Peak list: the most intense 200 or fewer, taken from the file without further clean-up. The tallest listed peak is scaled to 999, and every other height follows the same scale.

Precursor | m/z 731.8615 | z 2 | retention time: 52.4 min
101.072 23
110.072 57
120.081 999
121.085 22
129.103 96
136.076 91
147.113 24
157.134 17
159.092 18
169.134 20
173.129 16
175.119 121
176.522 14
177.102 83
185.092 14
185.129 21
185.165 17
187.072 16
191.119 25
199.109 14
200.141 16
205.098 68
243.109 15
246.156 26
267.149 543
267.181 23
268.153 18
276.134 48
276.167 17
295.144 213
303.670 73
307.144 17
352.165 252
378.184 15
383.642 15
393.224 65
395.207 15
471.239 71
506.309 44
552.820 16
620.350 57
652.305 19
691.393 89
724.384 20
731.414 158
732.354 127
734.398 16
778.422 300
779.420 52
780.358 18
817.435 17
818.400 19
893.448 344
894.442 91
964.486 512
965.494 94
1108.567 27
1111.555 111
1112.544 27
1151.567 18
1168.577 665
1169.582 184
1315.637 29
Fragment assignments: 175.119 is y1, 246.156 is y2, 393.224 is y3, 506.309 is y4, 620.350 is y5, 691.393 is y6, 778.422 is y7, 893.448 is y8, 964.486 is y9, 1111.555 is y10, 1168.577 is y11, 1315.637 is y12, 295.144 is b2, 352.165 is b3, 267.149 is a2, 177.102 is int FG-28, 187.072 is int AD, 205.098 is int FG, 276.134 is int GFA, 120.081 is imm. F, 121.085 is imm. F isotope, 268.153 is a2 isotope, 779.420 is y7 isotope, 965.494 is y9 isotope, 1169.582 is y11 isotope
Peptide call: FFGFADSANLFAR
Reliability: firm, 99%
Modified residues: none
Formula: C70H95N17O18
Calculated mass: 1461.7041 Da
Explained intensity: 79%
Bond coverage: 12 of 12
Measured neutral mass: 1461.708 Da
Order not shown by the fragments: none

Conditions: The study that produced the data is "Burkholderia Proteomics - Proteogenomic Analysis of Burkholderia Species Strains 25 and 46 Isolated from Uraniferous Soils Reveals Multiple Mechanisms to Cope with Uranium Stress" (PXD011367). Material from Burkholderia sp. H5.7(2011) was analysed. Experimental condition: strain: SRS-46; genome: SAMN08567954; material: cells; treatment: untreated (no uranium); dose: 0 µM uranium; time: 1 day; medium: 4 M medium with 0.04% yeast extract. The protein sample was treated with trypsin for digestion. Instrument used: Q Exactive.